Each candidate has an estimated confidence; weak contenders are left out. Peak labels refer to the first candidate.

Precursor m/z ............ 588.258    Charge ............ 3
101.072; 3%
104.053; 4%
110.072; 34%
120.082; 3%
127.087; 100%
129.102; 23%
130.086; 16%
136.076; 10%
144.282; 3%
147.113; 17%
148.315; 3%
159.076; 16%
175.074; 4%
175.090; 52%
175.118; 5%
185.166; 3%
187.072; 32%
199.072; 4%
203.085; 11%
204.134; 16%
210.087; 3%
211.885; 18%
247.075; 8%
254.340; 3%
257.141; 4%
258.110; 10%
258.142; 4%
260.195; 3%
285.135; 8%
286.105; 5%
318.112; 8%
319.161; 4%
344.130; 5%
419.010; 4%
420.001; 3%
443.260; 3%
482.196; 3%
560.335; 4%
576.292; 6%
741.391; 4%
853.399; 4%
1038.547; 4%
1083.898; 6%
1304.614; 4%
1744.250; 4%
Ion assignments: 147.113 [y1] | 204.134 [y2] | 319.161 [y3] | 853.399 [y7] | 203.085 [b2] | 318.112 [b3] | 129.102 [y1-H2O] | 130.086 [y1-NH3] | 175.090 [a2] | 258.110 [internal DAA] | 104.053 [imm. M] | 120.082 [imm. F] | 136.076 [imm. Y]
Best candidate: AMDAASSEFYNKEDGK
Confidence: highly likely
Formula: C74H111N19O29S | Calculated monoisotopic mass: 1761.7516 Da | Intensity explained: 36% | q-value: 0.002 | Protein: Enolase (eno, P37869) | Taxon: Bacillus subtilis | Precursor neutral mass: 1761.752 Da | Order not shown by the fragments: A1-M2, A4-F9, Y10-E13

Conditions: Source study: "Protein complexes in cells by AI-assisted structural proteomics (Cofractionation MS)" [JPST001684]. Organism(s): Bacillus subtilis subsp. subtilis str. 168. Experimental condition: strain: 168. Protein digestion was performed with trypsin. Spectra were acquired on Q Exactive.